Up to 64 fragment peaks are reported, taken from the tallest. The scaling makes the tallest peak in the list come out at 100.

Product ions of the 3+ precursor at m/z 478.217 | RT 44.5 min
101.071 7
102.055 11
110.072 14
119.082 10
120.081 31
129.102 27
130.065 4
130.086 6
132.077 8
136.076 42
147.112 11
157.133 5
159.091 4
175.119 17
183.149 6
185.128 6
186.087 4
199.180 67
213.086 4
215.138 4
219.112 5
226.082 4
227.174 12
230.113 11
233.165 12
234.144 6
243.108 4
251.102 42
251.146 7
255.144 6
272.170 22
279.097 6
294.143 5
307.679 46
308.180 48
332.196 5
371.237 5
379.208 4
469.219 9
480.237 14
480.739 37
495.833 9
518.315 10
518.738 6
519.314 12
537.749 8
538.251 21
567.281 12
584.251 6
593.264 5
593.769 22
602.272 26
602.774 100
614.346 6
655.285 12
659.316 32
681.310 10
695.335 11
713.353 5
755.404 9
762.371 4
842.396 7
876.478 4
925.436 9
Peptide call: DYTQYYDHISK (99%)
Modifications: none | Calculated mass: 1431.6307 Da | Explained intensity: 22% | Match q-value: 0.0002 | Residues whose order the peaks leave open: T3-Q4, Y6-I9
Fragment assignments: y1 +K = 147.112; y2 +S = 234.144; y6 = 762.371; y7 +Y = 925.436; y10^2 +YTQ = 659.316; b2 +DY = 279.097; y1-H2O = 129.102; y1-NH3 = 130.086; y8-NH3^2 = 518.738; a2 = 251.102; imm Q = 101.071; imm H = 110.072; imm Y = 136.076
Looks chimeric with: HIMGQNVADYMR/3 at m/z 478.89, with y1 = 175.119; y3 = 469.219; y4 = 584.251; y5 = 655.285; b6 = 681.310

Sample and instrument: Origin (species): Homo sapiens. Sample conditions: strain: HEK293; material: cell lysate; extract: GFP-Trap affinity pull-down. Cleaved with trypsin. How were the spectra acquired? On Q Exactive HF-X, using HCD.